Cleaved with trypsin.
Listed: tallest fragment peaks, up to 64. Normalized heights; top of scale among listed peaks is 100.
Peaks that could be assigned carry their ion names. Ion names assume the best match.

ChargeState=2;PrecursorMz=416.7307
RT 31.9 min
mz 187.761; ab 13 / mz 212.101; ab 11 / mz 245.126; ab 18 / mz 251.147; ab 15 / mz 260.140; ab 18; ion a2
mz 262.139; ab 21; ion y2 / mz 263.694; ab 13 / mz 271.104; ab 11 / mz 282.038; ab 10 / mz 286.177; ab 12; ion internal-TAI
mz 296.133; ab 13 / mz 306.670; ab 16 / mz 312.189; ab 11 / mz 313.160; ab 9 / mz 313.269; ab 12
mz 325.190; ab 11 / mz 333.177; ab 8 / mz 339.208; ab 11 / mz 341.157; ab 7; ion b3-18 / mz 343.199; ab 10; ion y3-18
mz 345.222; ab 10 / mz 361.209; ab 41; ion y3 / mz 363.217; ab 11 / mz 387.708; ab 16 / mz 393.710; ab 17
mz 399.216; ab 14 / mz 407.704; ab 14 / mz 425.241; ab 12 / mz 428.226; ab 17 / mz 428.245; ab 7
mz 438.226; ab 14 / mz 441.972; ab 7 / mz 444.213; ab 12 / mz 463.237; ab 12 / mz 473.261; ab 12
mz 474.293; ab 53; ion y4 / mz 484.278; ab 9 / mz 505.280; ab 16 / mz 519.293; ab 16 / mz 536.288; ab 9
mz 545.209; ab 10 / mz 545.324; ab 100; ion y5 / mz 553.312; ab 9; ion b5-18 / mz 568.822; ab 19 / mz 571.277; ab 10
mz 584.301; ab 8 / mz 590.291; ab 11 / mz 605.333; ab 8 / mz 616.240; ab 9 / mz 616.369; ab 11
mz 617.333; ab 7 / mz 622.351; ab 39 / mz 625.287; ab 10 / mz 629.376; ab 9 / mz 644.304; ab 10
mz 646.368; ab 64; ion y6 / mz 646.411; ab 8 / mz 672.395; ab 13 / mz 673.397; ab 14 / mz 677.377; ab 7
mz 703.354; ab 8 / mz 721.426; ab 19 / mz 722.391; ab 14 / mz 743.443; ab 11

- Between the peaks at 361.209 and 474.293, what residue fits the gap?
  Observed difference: 113.084. Matching residue: leucine or isoleucine (L/I). Residue mass: 113.084.

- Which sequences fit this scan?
  WTAIVDK (0.99)

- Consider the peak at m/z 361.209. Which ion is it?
  Ion y3 is the peak at m/z 361.209: the last 3 residues (VDK), charge 1+.

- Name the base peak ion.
  m/z 545.324, ion y5, the last 5 residues (AIVDK), charge 1+.

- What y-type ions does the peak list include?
  y2, y3, y4, y5 and y6.